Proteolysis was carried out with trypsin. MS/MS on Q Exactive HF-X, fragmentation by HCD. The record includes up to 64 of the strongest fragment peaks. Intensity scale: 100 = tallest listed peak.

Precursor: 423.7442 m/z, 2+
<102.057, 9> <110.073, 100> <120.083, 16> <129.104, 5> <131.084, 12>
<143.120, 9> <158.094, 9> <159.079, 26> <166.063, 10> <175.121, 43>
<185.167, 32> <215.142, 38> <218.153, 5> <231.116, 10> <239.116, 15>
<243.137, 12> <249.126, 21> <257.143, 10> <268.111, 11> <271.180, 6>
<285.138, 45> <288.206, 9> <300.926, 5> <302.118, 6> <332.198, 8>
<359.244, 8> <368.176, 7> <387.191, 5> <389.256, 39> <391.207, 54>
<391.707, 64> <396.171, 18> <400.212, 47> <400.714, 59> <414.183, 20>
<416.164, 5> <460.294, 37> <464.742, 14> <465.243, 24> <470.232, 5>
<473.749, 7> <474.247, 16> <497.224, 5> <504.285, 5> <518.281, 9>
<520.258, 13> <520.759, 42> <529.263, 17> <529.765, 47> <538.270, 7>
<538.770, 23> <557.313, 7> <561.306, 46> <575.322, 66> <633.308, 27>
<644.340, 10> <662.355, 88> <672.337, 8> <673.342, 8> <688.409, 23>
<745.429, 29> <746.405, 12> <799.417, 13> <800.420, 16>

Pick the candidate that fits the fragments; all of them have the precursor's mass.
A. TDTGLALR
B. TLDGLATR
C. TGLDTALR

The peptide is TGLDTALR (C).

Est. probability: 99%
Ions assigned:
- 575.322: y5
- 175.121: y1
- 460.294: y4
- 745.429: y7
- 159.079: b2
- 688.409: y6
- 131.084: a2
- 288.206: y2
- 158.094: y1-NH3
- 359.244: y3
- 557.313: y5-H2O
- 271.180: y2-NH3
- 387.191: b4
- 470.232: b5-H2O